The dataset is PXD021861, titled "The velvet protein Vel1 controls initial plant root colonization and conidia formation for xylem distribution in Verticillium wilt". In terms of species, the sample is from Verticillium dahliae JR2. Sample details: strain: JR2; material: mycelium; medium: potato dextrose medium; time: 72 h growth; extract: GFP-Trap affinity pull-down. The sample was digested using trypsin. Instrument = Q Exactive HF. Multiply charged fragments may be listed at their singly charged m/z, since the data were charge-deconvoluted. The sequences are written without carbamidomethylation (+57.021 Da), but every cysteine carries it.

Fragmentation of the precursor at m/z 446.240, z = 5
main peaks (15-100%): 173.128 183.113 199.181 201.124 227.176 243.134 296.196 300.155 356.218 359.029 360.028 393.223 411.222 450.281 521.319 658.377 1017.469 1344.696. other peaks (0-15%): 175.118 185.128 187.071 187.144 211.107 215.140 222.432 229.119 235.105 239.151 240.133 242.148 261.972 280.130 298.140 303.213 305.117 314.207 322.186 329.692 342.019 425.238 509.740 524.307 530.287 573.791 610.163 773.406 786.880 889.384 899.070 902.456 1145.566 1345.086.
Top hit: ILEVSLADLQKDEDHAFRK
Match confidence: 99%
Calculated mass: 2226.1644 Da
Share of listed intensity explained: 66%
Bonds covered: 11 of 18
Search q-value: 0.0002
Source protein: Small ribosomal subunit protein eS1 (RPS1, A0A2J8EEL9)
Residues: 65-83
Species: Verticillium dahliae
Precursor neutral mass: 2226.164 Da
Identified fragments:
- 227.176: b2
- 199.181: a2
- 201.124: int. SL
- 356.218: b3
- 1017.469: y8
- 521.319: y4
- 173.128: int. SL-28
- 658.377: y5
- 243.134: int. LE
- 183.113: int. SL-18
- 450.281: y3
- 300.155: int. LAD
- 229.119: int. EV
- 215.140: int. LE-28
- 211.107: int. EV-18
- 786.880: y13^2
- 185.128: int. LA
- 329.692: y5^2
- 303.213: y2
- 902.456: y7
- 187.071: int. AD
- 773.406: y6
- 1145.566: y9
- 242.148: int. LQ
- 524.307: b5-18